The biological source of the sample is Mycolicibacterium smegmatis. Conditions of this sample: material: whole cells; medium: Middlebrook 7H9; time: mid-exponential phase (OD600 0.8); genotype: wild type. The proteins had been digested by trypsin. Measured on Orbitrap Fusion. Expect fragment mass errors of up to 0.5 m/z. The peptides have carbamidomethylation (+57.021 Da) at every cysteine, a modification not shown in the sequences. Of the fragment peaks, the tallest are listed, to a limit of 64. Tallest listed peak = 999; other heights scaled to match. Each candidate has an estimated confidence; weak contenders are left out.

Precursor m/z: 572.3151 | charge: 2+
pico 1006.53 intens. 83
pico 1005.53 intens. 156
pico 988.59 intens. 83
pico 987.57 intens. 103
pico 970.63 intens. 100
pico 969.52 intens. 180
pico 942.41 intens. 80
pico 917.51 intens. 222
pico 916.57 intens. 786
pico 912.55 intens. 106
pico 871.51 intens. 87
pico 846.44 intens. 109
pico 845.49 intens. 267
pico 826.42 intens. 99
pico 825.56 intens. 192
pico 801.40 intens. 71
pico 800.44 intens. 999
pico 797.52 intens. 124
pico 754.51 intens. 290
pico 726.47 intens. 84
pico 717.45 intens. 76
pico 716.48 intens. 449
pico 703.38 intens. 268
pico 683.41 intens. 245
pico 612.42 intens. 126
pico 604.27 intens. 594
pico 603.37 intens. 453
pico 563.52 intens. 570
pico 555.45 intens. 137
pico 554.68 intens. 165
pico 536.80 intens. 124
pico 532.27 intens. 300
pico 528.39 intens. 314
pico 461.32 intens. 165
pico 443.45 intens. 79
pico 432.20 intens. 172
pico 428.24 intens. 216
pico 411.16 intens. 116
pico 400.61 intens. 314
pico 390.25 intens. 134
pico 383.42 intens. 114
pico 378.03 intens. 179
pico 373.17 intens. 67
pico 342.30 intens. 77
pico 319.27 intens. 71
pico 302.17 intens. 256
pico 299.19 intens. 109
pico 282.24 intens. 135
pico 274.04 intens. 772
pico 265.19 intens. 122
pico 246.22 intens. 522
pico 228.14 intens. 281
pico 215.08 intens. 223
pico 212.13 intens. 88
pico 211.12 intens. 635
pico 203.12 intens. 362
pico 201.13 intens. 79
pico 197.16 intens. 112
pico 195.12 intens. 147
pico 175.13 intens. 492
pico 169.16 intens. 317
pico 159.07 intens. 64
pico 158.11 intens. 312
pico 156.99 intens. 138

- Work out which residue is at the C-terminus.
  Arginine (R).

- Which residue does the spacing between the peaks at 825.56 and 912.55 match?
  The step is 86.99; serine (S) has residue mass 87.03 and matches it.

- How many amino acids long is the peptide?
  12 residues in total.

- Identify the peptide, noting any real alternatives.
  #1 ARAELAAAASGR, probability 0.99

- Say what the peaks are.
  916.57 [y10] | 211.12 [b2-NH3] | 563.52 [precursor-H2O++] | 175.13 [y1] | 603.37 [y7] | 716.48 [y8] | 158.11 [y1-NH3] | 532.27 [y6] | 754.51 [b8] | 228.14 [b2] | 845.49 [y9] | 302.17 [y3-NH3 or y7++] | 683.41 [b7] | 917.51 [y10 isotope] | 428.24 [b4] | 825.56 [b9] | 969.52 [b11] | 461.32 [y5] | 282.24 [b3-NH3] | 390.25 [y4] | 612.42 [b6] | 536.80 [y11++] | 797.52 [a9] | 411.16 [b4-NH3] | 299.19 [b3] | 846.44 [y9 isotope] | 912.55 [b10] | 970.63 [b11 isotope] | 826.42 [b9 isotope] | 726.47 [a8] | 443.45 [y5-H2O] | 342.30 [b7++] | 717.45 [y8 isotope] | 319.27 [y3] | 373.17 [y4-NH3]